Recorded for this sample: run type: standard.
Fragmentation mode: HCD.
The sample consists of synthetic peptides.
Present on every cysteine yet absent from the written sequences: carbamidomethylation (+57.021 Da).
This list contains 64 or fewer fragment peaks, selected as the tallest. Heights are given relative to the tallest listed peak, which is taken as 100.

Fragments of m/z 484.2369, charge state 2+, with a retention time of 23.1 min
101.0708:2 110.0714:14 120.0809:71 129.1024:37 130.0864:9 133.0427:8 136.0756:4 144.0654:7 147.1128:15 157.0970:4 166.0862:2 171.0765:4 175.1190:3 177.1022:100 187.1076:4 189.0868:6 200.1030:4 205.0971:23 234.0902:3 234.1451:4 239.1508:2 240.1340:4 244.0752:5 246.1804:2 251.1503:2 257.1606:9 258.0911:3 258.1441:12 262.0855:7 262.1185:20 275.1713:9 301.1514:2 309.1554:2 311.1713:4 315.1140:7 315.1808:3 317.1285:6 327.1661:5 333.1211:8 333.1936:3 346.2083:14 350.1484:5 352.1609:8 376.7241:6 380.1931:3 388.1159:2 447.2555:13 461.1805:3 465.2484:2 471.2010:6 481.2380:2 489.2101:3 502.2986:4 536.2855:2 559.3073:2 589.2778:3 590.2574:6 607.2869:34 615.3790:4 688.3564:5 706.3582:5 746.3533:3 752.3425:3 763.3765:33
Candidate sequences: {"GFGVCTAQK": 0.99}
Chemical formula: C41H66N12O13S
Calculated monoisotopic mass: 966.4593 Da
Mass error: -0.1 ppm
Bond coverage: 7 of 8
Stretches of unproven order: G1-F2
Peaks accounted for: {"a2": 177.1022, "imm(F)": 120.0809, "y1-H2O": 129.1024, "y5": 607.2869, "y7": 763.3765, "b2": 205.0971, "b3": 262.1185, "y1": 147.1128, "y3": 346.2083, "y4": 447.2555, "y2-NH3": 258.1441, "y2": 275.1713, "y1-NH3": 130.0864, "y2-H2O": 257.1606, "int CTA": 333.1211, "imm(C(cam))": 133.0427, "int CT": 262.0855, "int CTA-H2O": 315.1140, "y5-NH3": 590.2574, "int GVC": 317.1285, "y6": 706.3582, "int CT-H2O": 244.0752, "int GV": 157.0970, "int AQ": 200.1030, "int CTAQ": 461.1805, "y5-H2O": 589.2778, "y7-NH3": 746.3533, "int CT-CO": 234.0902, "imm(Q)": 101.0708, "int TAQ": 301.1514}
Probable co-eluting peptide: DVHLAANVK (2+, m/z 483.77): y2 246.1804, b3 352.1609, b4 465.2484, y5 502.2986, b5 536.2855, y6 615.3790